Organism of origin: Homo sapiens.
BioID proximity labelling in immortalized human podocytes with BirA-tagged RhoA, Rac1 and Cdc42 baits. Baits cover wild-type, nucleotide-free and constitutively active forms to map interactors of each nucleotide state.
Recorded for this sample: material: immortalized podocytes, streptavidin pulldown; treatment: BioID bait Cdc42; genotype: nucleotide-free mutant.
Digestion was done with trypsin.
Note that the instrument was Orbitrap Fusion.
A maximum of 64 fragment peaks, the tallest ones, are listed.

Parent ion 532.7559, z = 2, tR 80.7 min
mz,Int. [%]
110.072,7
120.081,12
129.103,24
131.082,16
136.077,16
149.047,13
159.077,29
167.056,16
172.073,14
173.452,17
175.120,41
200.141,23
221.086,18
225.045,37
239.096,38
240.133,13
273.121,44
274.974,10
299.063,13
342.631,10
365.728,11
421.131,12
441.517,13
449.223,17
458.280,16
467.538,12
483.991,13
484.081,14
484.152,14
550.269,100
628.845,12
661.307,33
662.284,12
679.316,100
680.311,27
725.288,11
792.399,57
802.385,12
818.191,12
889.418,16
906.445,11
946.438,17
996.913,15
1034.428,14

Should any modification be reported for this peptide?
Yes, modified as follows: carboxymethylation on C7.

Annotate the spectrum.
y5 = 679.316, y4 = 550.269, y6 = 792.399, b3 = 273.121, y1 = 175.120, y5-H2O = 661.307, b2 = 159.077, y8-NH3 = 946.438, y3 = 449.223, y7-NH3 = 889.418, a2 = 131.082, internal-GN = 172.073, y5-NH3 = 662.284, y7 = 906.445

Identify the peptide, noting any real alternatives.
{"TGNLETC[Carboxymethyl]LR": "99%"}

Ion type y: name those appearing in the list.
y1, y3, y4, y5, y6 and y7.